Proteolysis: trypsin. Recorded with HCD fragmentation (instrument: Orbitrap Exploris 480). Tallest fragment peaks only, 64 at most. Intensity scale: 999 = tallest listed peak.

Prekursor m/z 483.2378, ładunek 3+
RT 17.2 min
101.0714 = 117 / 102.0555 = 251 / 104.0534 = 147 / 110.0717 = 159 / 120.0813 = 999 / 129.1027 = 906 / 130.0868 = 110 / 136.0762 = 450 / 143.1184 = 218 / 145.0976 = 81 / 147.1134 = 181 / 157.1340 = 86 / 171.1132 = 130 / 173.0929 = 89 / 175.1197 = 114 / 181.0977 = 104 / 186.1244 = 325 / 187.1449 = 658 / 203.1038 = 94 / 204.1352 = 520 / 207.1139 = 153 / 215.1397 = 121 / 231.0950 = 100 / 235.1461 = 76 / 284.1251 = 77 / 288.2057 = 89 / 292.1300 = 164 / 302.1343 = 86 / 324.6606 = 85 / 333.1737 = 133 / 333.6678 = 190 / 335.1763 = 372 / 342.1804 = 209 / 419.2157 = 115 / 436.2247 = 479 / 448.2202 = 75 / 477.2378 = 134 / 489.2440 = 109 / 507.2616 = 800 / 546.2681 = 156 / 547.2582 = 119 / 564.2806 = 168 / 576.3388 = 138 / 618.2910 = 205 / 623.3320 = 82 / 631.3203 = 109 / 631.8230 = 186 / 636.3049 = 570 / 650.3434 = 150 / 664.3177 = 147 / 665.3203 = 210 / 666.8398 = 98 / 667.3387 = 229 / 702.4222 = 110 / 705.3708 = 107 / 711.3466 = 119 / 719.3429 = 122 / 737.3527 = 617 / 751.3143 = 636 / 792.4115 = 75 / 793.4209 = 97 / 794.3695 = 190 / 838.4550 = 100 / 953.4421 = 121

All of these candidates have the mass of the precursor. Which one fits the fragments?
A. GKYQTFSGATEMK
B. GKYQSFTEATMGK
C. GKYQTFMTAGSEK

Answer: B

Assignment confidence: high
Assignments: y1 147.11; y2 204.14; y3 335.18; y4 436.22; y5 507.26; y6 636.30; y7 737.35; b2 186.12; b5 564.28; b6 711.35; y1-H2O 129.10; y1-NH3 130.09; y6-H2O 618.29; y7-H2O 719.34; y9-H2O 953.44; b5-H2O 546.27; b5-NH3 547.26; int AT-CO 145.10; int AT 173.09; int TEA-H2O 284.13; int YQ 292.13; int TEA 302.13; Q immonium 101.07; E immonium 102.06; M immonium 104.05; F immonium 120.08; Y immonium 136.08